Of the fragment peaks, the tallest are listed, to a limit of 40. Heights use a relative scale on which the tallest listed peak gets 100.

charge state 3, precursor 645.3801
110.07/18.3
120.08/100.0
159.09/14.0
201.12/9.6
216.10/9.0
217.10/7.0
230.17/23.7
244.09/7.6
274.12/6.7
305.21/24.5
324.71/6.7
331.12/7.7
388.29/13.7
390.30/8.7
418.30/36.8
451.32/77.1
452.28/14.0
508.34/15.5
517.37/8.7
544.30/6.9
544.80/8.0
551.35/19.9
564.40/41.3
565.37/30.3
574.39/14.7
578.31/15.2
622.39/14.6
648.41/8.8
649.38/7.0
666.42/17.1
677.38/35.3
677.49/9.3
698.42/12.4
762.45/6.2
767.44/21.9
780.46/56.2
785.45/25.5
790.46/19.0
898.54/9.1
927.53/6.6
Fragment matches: 120.08 imm. F; 451.32 y1; 780.46 b4; 564.40 y2; 418.30 b1; 565.37 b2; 305.21 whole tag; 666.42 b3; 677.49 y3; 216.10 int TN; 648.41 b3-18; 390.30 a1; 331.12 int SGAD; 244.09 int GAD; 927.53 b5; 762.45 b4-18
Potential peptides: {"[TMTpro]-LFTNFSGADLLK[TMTpro]": "99%"}
Modified residues: a TMTpro tag on the N-terminus and a TMTpro tag on K12; Elemental formula: C78[13C]14H146N16[15N]4O24; Calculated mass: 1933.1170 Da; Error: +0.8 ppm; Species: Homo sapiens; Measured neutral mass: 1933.118 Da

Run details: The sample was obtained from Homo sapiens. Digestion protease: trypsin. Instrument = Orbitrap Exploris 480; fragmentation = HCD.